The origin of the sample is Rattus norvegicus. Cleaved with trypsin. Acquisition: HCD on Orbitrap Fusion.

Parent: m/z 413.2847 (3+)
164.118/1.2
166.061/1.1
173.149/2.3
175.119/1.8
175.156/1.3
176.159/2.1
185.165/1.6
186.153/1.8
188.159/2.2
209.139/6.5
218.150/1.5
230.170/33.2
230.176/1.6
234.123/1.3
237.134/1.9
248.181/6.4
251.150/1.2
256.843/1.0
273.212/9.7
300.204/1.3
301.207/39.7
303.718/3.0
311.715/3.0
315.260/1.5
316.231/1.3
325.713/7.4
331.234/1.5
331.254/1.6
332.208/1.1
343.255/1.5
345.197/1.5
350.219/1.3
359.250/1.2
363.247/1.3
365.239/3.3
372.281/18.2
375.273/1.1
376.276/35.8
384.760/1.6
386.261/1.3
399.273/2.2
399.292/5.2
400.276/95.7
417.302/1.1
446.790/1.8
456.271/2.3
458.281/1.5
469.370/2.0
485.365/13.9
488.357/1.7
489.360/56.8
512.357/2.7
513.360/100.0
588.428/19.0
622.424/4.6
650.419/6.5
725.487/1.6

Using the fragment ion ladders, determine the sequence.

Precursor at m/z 413.2847 and 3+, hence neutral mass 1236.832 Da.

Series: y; read from: C-terminus; start: water plus a proton (19.018):
y1 376.276: +357.258 = K(+229.16)
y2 489.360: +113.084 = L/I
y3 588.428: +99.068 = V
y4 725.487: +137.059 = H
Taking the last y ion from MH+ leaves 512.35 = a stretch of undetermined residues

b ladder from the N-terminus, baseline proton = 1.007:
b1 301.207: +300.200 = A with the terminal +229.16
b2 400.276: +99.069 = V
b3 513.360: +113.084 = L/I
b4 650.419: +137.059 = H
Spacing between the final b ion and MH+ minus water: 569.41 = a stretch of undetermined residues

We match the spectrum to (+229.16)-AVLHVLK(+229.16), calculated mass 1236.832 Da. The ladders do not distinguish L from I.

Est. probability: 99%
Explained peaks:
  209.139 internal-HV-CO
  230.170 cleaved tag
  237.134 internal-HV
  251.150 internal-LH
  273.212 a1
  301.207 b1
  325.713 b4^2
  350.219 internal-VLH
  359.250 y1-NH3
  363.247 y4^2
  372.281 a2
  376.276 y1
  400.276 b2
  485.365 a3
  489.360 y2
  513.360 b3
  588.428 y3
  622.424 a4
  650.419 b4
  725.487 y4